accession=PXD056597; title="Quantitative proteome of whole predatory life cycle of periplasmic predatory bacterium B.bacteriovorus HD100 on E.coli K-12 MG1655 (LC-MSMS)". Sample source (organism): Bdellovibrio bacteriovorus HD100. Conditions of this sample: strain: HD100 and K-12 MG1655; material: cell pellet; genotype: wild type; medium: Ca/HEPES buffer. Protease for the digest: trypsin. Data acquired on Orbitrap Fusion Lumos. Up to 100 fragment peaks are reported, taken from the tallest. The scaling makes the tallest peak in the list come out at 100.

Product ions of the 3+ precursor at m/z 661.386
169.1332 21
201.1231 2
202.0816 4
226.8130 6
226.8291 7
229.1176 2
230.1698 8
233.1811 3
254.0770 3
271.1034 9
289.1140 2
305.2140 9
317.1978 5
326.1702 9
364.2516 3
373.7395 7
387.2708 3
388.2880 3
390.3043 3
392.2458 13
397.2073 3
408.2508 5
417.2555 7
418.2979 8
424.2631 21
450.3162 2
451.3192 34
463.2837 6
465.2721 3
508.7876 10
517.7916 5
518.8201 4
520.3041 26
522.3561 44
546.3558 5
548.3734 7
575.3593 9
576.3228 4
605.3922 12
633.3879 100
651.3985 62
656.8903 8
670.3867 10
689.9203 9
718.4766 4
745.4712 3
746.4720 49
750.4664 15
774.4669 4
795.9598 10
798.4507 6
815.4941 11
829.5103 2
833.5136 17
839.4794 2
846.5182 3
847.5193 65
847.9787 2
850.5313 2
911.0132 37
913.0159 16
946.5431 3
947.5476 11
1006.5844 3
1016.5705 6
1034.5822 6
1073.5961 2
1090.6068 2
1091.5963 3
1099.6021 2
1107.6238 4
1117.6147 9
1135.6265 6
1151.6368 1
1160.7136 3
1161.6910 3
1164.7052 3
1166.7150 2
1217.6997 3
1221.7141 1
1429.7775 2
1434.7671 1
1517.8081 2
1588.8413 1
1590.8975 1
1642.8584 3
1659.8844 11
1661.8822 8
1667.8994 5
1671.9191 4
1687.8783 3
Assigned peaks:
451.3192	y1 +K[+304.2071]
522.3561	y2 +A
651.3985	y3 +E
750.4664	y4 +V
847.5193	y5 +P
424.2631	y5^2
1590.8975	y13
795.9598	y13^2
392.2458	b1 +[+304.2071]-S
463.2837	b2 +A
520.3041	b3 +G
633.3879	b4 +L
746.4720	b5 +L
947.5476	b7 +SN
1034.5822	b8 +S
1135.6265	b9 +T
317.1978	y3-H2O^2
829.5103	y5-H2O
815.4941	b6-H2O
1016.5705	b8-H2O
1117.6147	b9-H2O
364.2516	a1
605.3922	a4
718.4766	a5
1006.5844	a8
1107.6238	a9
201.1231	int. LS
202.0816	int. SN
229.1176	int. VE
271.1034	int. SNS-H2O
289.1140	int. SNS
326.1702	int. PVE
397.2073	int. PVEA
305.2140	intact tag
Likeliest peptide: [+304.2071]-SAGLLSNSTPVEAK[+304.2071]
Match probability: 0.99
Theoretical neutral mass: 1981.1341 Da
Explained intensity: 64%
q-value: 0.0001
Species: Bdellovibrio bacteriovorus
Observed mass: 1981.136 Da
Residues whose order the peaks leave open: S6-N7